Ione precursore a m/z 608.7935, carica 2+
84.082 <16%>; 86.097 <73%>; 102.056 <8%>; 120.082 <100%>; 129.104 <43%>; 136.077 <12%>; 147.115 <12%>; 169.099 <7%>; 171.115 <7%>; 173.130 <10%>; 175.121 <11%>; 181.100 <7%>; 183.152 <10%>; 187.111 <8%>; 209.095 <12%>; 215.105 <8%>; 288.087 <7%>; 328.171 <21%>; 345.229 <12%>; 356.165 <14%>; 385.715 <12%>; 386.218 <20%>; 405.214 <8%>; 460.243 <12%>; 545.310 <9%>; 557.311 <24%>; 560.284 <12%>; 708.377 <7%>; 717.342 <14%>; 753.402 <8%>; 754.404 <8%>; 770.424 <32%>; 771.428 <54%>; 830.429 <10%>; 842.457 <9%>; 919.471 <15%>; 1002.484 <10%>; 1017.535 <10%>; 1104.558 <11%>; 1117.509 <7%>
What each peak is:
y1 175.121
y3 345.229
y5 557.311
y6 717.342
y7 830.429
y9 1002.484
y10 1117.509
b2 215.105
a2 187.111
internal DGD 288.087
immonium L/I 86.097
Proposed sequence: VDGDLC[+57.0215]PDGIR, 99%
PTMs: carbamidomethylation on C6
Molecular formula: C49H81N15O19S
Theoretical neutral mass: 1215.5554 Da
Precursor error: +14.0 ppm
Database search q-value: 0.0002
From protein: Cation-independent mannose-6-phosphate receptor (IGF2R, P11717)
Position in protein: 1456-1466
Protein's organism: Homo sapiens
Observed mass: 1215.572 Da
Order not shown by the fragments: G3-D4, P7-D8, G9-I10

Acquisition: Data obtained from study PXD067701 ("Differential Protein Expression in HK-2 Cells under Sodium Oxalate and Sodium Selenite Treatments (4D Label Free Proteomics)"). Organism: Homo sapiens. Human proximal tubular HK-2 cells were exposed to sodium oxalate (with sodium selenite also studied) to investigate oxalate-induced injury and ferroptosis by label-free proteomics. These runs hold untreated HK-2 cells and sodium oxalate-treated cells, three replicates each. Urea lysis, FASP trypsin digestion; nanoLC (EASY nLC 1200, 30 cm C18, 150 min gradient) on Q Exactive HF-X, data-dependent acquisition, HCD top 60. Sample conditions: strain: HK-2; material: cells. The protein sample was treated with trypsin for digestion. How were the ions fragmented? By HCD.